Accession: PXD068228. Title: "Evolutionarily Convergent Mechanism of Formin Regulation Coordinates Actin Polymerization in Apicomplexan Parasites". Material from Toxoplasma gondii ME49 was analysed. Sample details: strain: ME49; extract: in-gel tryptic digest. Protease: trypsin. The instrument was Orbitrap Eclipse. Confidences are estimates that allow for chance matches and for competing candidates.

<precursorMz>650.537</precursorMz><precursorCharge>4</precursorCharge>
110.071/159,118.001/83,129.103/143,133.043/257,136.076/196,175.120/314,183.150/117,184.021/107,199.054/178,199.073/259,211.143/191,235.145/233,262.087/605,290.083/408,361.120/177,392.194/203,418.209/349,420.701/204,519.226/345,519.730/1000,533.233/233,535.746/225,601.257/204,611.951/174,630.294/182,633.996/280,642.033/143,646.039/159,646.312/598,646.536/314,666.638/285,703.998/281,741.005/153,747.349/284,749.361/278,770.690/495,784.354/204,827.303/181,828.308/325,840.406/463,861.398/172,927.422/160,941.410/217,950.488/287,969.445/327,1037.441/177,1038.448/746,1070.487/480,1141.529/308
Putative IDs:
#1 C(+57.02)EAELM(+15.99)QHQSEVATEGHLDQDR [99%]
Mods: carbamidomethylation on C1 and oxidation on M6 | Molecular formula: C103H163N33O42S2 | Backbone bonds with an ion: 13 of 21 | Source protein: Myb family DNA-binding domain-containing protein (TGME49_275480, S8GDA5) | Location: 689-710
Marked peaks:
  110.071 immonium H
  133.043 a1
  175.120 y1
  262.087 a2
  290.083 b2
  361.120 b3
  392.194 y6++
  418.209 y3
  420.701 y7++
  533.233 y4
  535.746 y9++
  646.039 prec-H2O++++
  646.312 y5
  703.998 y18+++
  770.690 y20+++
  784.354 y14-NH3++
  840.406 y7
  861.398 y15++
  969.445 y8
  1070.487 y9
  1141.529 y10